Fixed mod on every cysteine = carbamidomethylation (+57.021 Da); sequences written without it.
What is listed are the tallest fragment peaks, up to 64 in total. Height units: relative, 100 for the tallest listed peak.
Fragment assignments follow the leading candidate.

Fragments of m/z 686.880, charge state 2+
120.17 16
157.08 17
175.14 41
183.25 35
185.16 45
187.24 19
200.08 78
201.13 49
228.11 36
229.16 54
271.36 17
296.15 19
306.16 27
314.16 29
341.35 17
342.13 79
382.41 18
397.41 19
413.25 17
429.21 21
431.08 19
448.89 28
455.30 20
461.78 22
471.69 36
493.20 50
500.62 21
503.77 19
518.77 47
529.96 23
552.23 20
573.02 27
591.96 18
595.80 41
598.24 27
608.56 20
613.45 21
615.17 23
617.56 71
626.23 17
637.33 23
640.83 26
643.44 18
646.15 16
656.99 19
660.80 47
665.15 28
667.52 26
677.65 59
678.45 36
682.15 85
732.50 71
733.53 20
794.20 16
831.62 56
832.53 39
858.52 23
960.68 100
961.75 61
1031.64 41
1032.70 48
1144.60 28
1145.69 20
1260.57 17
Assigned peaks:
  175.14 y1
  306.16 y2
  617.56 y5
  732.50 y6
  831.62 y7
  960.68 y8
  1031.64 y9
  1144.60 y10
  573.02 y10++
  229.16 b2
  342.13 b3
  413.25 b4
  157.08 y1-H2O
  314.16 a3
  613.45 a6
  677.65 prec-H2O++
  733.53 y6 isotope
  832.53 y7 isotope
  961.75 y8 isotope
  1145.69 y10 isotope
Proposed sequence: IDLAEVDVVLMR 99%
Formula: C60H105N15O19S
Theoretical neutral mass: 1371.7432 Da
Share of listed intensity explained: 41%
Bonds covered: 8 of 11
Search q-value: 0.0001
From protein: Glutathione synthetase (gshB, A0AAX3WL19)
Protein positions: 76-87
Organism: Methylorubrum extorquens
Observed mass: 1371.745 Da

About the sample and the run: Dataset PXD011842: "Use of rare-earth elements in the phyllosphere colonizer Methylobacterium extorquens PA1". The sample was obtained from Methylorubrum extorquens PA1. Protease used: trypsin. The mass spectrometer used was Orbitrap Fusion, with HCD as the fragmentation method. Fragment m/z values are accurate only to about 0.5.